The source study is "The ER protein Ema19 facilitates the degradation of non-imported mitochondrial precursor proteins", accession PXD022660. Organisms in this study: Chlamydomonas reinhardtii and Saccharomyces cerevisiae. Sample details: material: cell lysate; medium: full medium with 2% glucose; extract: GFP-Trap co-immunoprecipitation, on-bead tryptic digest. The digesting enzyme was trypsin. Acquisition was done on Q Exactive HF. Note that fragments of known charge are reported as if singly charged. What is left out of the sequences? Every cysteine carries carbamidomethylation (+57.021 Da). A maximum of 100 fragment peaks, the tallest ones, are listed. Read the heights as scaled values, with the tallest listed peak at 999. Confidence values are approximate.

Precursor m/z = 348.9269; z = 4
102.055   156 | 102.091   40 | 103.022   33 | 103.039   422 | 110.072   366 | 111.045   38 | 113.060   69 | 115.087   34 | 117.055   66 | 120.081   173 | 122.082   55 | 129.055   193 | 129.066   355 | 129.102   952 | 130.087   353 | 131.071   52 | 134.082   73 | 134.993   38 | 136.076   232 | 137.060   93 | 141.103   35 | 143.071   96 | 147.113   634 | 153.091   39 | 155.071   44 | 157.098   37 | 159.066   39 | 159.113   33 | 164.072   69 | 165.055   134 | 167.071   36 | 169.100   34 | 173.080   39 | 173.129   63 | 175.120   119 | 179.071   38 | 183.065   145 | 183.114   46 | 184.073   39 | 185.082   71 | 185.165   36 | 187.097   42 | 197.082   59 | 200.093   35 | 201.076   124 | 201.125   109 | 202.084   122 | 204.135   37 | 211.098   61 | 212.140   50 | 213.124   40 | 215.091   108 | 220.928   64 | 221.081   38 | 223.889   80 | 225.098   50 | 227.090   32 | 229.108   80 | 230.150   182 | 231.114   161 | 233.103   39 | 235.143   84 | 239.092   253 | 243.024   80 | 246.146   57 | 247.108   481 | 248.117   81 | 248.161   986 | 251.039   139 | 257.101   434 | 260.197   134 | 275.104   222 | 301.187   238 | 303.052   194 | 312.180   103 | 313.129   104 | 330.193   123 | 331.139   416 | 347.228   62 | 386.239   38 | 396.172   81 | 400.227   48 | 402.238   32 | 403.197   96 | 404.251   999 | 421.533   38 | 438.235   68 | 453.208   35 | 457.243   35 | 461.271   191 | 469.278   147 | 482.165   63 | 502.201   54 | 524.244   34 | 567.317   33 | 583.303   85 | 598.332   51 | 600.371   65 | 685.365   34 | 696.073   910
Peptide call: INDHDLSHSNLK
Chance of being right: 0.90
Competing matches: n/a
Molecular formula: C58H93N19O21; Theoretical neutral mass: 1391.6793 Da; Precursor error: -0.6 ppm; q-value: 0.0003; Species: Saccharomyces cerevisiae
Annotation: 110.07 [imm. H] | 129.10 [y1-H2O] | 130.09 [y1-NH3] | 147.11 [y1] | 260.20 [y2] | 457.24 [y8 2+] | 461.27 [y4] | 598.33 [y5] | 685.37 [y6]